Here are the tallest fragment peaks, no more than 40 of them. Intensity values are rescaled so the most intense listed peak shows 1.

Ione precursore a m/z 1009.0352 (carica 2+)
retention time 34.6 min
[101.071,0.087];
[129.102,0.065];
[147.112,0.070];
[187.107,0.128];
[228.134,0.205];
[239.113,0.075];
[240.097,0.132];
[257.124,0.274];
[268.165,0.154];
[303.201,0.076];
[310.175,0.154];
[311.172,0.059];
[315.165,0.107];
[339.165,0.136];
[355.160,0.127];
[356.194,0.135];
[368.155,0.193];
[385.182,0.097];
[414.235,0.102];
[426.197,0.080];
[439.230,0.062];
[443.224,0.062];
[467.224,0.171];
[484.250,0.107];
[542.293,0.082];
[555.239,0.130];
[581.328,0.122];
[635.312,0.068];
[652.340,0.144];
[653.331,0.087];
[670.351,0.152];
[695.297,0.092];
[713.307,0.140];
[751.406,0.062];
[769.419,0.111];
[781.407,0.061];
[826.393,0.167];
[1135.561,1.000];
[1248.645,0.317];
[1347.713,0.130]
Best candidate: VSVQQQVIPEQAESAIYK - 99%
Modified residues: none | Chemical formula: C89H145N23O30 | Theoretical neutral mass: 2016.0528 Da | Matched intensity: 75% | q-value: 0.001 | Neutral mass: 2016.056 Da | Residues the ladder does not order: V1-S2, V3-Q4, P9-Q11, A12-E13, S14-I16
Peak labels: y1 at 147.112 | y2 at 310.175 | y5 at 581.328 | y7 at 781.407 | y10 at 1135.561 | y11 at 1248.645 | y12 at 1347.713 | b2 at 187.107 | b4 at 414.235 | b5 at 542.293 | b6 at 670.351 | b7 at 769.419 | y1-H2O at 129.102 | b3-H2O at 268.165 | b6-H2O at 652.340 | b7-H2O at 751.406 | int. VQ at 228.134 | int. QQ at 257.124 | int. SVQ at 315.165 | int. PEQ at 355.160 | int. VQQ at 356.194 | int. QQQ at 385.182 | int. PEQA at 426.197 | int. SVQQ at 443.224 | int. VQQQ at 484.250 | int. PEQAE at 555.239 | immonium Q at 101.071

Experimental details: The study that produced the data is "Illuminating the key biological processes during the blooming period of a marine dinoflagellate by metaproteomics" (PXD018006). The specimen is from Prorocentrum donghaiense. Experimental condition: material: cells (field phytoplankton); setting: coastal sea, dinoflagellate bloom area; extract: tryptic peptides, high-pH reversed-phase fraction. The digest was prepared with trypsin. Instrument used: Q Exactive HF. Fragmentation used: HCD.